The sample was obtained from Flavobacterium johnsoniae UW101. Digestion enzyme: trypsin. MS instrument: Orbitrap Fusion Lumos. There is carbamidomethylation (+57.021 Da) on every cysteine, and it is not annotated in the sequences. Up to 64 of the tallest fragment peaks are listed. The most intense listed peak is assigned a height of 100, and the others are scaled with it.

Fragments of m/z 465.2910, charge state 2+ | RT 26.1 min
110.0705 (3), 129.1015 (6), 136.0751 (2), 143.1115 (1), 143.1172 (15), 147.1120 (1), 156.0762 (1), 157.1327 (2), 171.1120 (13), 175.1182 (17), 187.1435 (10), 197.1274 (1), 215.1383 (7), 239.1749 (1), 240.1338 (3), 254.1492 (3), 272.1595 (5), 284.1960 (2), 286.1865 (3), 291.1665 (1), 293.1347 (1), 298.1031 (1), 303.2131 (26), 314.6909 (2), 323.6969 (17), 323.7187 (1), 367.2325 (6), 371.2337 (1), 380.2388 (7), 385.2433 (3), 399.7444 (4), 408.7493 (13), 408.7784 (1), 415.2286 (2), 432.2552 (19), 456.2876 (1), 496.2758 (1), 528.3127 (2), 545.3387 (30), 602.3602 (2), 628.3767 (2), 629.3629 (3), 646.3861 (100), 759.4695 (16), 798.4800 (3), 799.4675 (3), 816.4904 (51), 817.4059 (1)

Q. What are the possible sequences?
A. {"LGITIEKR": 0.99}

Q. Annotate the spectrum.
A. {"a(2)": 143.1172, "b(2)": 171.1120, "y(1)": 175.1182, "internal IT-CO": 187.1435, "internal IT-H2O": 197.1274, "internal IT": 215.1383, "internal GIT-H2O": 254.1492, "internal GIT": 272.1595, "b(3)": 284.1960, "y(2)-NH3": 286.1865, "y(2)": 303.2131, "y(5)-H2O 2+": 314.6909, "y(5) 2+": 323.6969, "b(4)-H2O": 367.2325, "y(6)-H2O 2+": 371.2337, "y(6) 2+": 380.2388, "b(4)": 385.2433, "y(7)-H2O 2+": 399.7444, "y(7) 2+": 408.7493, "y(3)-NH3": 415.2286, "y(3)": 432.2552, "parent-H2O 2+": 456.2876, "y(4)-NH3": 528.3127, "y(4)": 545.3387, "y(5)-H2O": 628.3767, "y(5)-NH3": 629.3629, "y(5)": 646.3861, "y(6)": 759.4695, "y(7)-H2O": 798.4800, "y(7)-NH3": 799.4675, "y(7)": 816.4904}

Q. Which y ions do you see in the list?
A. y1, y2, y3, y4, y5, y6 and y7.

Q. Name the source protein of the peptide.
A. UDP-N-acetylglucosamine 1-carboxyvinyltransferase (murA, A5FNP8), residues 278 to 285.

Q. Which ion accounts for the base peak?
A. Assignment for m/z 646.3861: y(5), i.e. the last 5 residues (TIEKR), charge 1+.